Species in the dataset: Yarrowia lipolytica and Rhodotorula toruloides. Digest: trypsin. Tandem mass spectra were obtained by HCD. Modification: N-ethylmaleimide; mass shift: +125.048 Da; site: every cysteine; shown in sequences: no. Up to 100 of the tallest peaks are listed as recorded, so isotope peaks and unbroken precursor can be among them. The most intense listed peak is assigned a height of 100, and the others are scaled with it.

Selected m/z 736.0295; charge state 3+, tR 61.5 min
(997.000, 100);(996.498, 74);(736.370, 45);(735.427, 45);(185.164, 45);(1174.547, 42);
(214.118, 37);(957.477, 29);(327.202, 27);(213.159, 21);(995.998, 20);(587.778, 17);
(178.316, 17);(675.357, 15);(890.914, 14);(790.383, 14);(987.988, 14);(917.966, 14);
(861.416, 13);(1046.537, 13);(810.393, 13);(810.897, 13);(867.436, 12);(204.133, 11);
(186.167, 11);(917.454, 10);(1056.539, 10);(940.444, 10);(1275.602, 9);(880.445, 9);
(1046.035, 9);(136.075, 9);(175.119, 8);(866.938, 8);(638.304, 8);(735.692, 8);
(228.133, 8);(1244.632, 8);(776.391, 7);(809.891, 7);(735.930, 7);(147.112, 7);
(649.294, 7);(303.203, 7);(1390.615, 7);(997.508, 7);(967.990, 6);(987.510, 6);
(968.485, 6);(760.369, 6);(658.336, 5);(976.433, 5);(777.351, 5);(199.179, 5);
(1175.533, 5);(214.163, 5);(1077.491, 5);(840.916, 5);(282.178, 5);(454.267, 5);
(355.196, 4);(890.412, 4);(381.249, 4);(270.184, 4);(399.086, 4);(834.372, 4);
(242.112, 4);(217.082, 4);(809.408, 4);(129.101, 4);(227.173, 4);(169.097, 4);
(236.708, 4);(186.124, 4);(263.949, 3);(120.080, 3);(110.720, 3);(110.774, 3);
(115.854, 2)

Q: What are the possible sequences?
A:
  VNIVINYDTPTDADSYLHR	near certain, 99%

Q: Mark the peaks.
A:
136.075  imm Y
175.119  y1+
185.164  internal-IV-CO
186.124  a2+
186.167  internal-IV-CO isotope
213.159  internal-IV
214.118  b2+
214.163  internal-IV isotope
217.082  internal-DT
228.133  internal-NI
327.202  b3+
587.778  y10++
638.304  y11++
658.336  y5-NH3+
675.357  y5+
777.351  y13++
790.383  y6+
834.372  y14++
861.416  y7+
890.914  y15++
940.444  y16++
976.433  y8+
987.988  y17-H2O++
997.000  y17++
997.508  y17++ isotope
1077.491  y9+
1174.547  y10+
1275.602  y11+
1390.615  y12+

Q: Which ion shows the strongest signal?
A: Peak at m/z 997.000, assigned y17++: the last 17 residues (IVINYDTPTDADSYLHR), charge 2+.

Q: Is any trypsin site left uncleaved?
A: Zero missed sites.

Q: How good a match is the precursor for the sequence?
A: The computed m/z is 736.0307; the error is therefore -1.6 ppm.